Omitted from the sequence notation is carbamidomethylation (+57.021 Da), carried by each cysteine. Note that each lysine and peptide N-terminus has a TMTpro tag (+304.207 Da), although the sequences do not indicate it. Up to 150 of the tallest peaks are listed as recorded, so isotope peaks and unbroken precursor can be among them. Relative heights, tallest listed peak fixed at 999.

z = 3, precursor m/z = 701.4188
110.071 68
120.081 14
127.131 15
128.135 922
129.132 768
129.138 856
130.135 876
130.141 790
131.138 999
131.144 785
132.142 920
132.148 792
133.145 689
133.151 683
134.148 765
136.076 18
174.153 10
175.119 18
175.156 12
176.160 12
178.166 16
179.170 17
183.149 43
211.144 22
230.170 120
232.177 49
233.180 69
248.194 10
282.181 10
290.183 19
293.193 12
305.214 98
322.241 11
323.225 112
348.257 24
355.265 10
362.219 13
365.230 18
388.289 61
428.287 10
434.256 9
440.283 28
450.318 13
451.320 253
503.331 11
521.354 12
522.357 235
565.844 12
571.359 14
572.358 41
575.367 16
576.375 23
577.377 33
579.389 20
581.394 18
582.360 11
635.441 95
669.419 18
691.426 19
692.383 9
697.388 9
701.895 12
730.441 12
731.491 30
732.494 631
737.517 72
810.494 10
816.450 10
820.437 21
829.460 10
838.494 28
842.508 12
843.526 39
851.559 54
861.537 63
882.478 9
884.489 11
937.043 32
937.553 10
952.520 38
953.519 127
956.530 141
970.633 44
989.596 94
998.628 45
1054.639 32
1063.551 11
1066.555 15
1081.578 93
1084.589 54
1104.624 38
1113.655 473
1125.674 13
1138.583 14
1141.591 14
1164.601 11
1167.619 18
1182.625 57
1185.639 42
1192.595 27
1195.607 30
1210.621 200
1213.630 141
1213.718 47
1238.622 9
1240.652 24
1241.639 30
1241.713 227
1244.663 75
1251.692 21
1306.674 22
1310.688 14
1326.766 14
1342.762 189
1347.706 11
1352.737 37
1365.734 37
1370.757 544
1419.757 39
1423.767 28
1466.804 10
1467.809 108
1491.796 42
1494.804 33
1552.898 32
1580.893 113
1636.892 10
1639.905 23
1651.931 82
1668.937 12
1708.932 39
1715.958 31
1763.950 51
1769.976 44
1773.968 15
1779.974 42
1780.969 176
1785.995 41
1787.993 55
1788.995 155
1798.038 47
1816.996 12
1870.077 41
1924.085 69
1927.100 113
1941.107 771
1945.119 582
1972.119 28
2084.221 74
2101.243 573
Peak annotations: reporter (131.138) | reporter (128.135) | reporter (132.142) | reporter (130.135) | reporter (129.138) | reporter (132.148) | reporter (130.141) | reporter (131.144) | reporter (129.132) | reporter (134.148) | reporter (133.145) | reporter (133.151) | y_4 (732.494) | b_6 (1370.757) | b_4 (1113.655) | y_1 (451.320) | y_2 (522.357) | b_5 (1241.713) | a_6 (1342.762) | b_8 (1580.893) | b_7 (1467.809) | whole tag (305.214) | y_3 (635.441) | y_6 (989.596) | b_9 (1651.931) | b_1 (737.517) | y_5 (861.537) | b_2 (851.559) | a_5 (1213.718) | b_3 (998.628) | a_3 (970.633) | y_5-H2O (843.526) | y_7 (1104.624) | b_6-H2O (1352.737) | y_9 (1365.734) | a_8 (1552.898) | y_8 (1251.692) | reporter (127.131) | imm. F (120.081) | int. PLA (282.181)
Sequences that fit:
1. KNFDQEPLAK, 0.99
Monoisotopic mass: 2101.2353 Da
Mass error: -0.4 ppm
Matched intensity: 70%
Cleavages seen: 9 of 9
From protein: Netrin receptor UNC5B (Unc5b, O08722)
Residues: 153-162
Protein's organism: Rattus norvegicus
Measured neutral mass: 2101.235 Da

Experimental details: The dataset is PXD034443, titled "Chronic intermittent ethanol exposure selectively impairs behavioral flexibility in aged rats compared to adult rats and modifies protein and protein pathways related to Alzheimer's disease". Organism(s): Rattus norvegicus. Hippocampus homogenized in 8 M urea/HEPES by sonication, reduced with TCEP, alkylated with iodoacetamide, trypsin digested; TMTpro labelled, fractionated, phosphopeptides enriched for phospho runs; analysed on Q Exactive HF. Conditions of this sample: material: hippocampus; time: aged (70 weeks old at start); tmt mix: ethanol gavage and water gavage rats; fraction: 8. Proteins were cut into peptides with trypsin. Measurements were performed with Q Exactive HF as the instrument.